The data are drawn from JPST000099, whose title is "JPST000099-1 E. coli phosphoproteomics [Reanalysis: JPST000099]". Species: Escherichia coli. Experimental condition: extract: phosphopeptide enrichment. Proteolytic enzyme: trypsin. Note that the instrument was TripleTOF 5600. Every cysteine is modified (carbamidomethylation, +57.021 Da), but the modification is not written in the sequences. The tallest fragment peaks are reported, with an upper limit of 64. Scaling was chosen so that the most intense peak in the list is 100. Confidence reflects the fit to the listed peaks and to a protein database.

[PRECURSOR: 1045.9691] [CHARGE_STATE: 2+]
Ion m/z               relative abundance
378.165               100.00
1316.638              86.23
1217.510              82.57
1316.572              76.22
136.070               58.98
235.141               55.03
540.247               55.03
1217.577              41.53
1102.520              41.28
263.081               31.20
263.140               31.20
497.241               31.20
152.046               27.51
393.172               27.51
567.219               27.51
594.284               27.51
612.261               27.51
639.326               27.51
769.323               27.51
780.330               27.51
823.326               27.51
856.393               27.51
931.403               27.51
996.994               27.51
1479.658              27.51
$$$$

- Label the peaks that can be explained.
  a2 = 235.14, b2 = 263.14, b3 = 378.17, y3 = 393.17, internal FSYV = 497.24, y4 = 540.25, b5 = 612.26, y5 = 639.33, b7-H2O = 856.39, y10 = 1217.51, y11 = 1316.57, y12 = 1479.66

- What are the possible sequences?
    YVDFSYVDGNEYVFMDK - 99%